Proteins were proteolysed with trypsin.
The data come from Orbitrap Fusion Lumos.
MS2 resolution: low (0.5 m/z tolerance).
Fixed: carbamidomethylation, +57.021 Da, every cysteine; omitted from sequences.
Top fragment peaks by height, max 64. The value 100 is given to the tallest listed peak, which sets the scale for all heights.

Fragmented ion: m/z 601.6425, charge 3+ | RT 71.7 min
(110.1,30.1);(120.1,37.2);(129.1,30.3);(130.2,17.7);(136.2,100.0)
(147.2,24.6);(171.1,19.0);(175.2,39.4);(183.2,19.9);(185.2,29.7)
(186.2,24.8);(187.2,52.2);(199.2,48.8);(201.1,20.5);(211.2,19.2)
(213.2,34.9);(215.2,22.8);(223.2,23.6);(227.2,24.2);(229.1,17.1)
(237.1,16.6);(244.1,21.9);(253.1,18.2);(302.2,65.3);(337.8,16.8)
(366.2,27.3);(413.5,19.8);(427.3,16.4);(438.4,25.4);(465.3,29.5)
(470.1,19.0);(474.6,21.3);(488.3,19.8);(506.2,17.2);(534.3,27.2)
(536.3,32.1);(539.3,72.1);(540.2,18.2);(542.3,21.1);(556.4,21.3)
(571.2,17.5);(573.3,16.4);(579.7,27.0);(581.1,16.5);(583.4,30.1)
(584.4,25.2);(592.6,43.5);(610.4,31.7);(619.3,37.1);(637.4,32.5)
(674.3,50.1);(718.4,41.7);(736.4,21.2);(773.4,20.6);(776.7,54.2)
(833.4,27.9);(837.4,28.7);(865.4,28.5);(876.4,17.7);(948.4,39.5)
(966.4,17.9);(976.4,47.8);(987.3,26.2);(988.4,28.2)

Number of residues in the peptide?
A total of 16 residues.

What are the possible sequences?
* DHLVATVETYAPLM(+15.99)AR	99%

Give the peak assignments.
y1 = 175.2, y4 = 506.2, y5 2+ = 302.2, y6 = 674.3, y6 2+ = 337.8, y7 = 837.4, y9 2+ = 534.3, b2 = 253.1, b3 = 366.2, b4 = 465.3, b5 = 536.3, b6 = 637.4, b7 = 736.4, b8 = 865.4, b9 = 966.4, y2-NH3 = 229.1, b6-H2O = 619.3, b7-H2O = 718.4, b10-H2O 2+ = 556.4, imm(H) = 110.1, imm(Y) = 136.2

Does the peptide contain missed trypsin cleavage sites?
No.

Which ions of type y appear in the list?
y1, y4, y5, y6, y7 and y9.

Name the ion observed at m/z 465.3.
The ion at m/z 465.3 is b4, corresponding to the first 4 residues (DHLV), charge 1+.